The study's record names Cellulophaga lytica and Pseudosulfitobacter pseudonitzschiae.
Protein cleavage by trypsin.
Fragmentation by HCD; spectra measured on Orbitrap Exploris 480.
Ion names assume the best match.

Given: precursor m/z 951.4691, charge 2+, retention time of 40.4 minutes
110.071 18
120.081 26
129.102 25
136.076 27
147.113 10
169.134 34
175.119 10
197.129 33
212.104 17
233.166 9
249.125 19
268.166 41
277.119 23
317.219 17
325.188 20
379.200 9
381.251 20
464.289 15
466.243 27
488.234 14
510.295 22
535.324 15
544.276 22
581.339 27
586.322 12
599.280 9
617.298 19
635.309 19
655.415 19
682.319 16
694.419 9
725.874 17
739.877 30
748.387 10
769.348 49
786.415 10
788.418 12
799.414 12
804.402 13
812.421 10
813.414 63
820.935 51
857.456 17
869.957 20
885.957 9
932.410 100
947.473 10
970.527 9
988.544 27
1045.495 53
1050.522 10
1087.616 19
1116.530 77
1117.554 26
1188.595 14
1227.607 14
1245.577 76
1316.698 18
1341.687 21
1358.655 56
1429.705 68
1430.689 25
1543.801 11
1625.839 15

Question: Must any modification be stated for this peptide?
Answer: No modification to report.

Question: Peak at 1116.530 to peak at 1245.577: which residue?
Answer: Difference 129.047, in line with glutamate (E) (residue mass 129.043).

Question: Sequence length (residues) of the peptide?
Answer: It has 16 residues.

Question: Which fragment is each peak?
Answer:
F immonium: 120.081
Y immonium: 136.076
int(PV-CO): 169.134
y1: 175.119
int(PV): 197.129
a2: 249.125
int(PVA): 268.166
b2: 277.119
int(PVAL): 381.251
y3: 466.243
int(PVALE): 510.295
b5: 544.276
y5: 682.319
y6: 769.348
b7: 786.415
y14-H2O^2: 804.402
y14^2: 813.414
b8: 857.456
y7: 932.410
b9: 970.527
y8: 1045.495
y9: 1116.530
y10: 1245.577
y11: 1358.655
y12: 1429.705
y14: 1625.839

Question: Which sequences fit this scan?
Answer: FEPVALEAIYSTDYQR
How sure: 0.99
Could also be: none found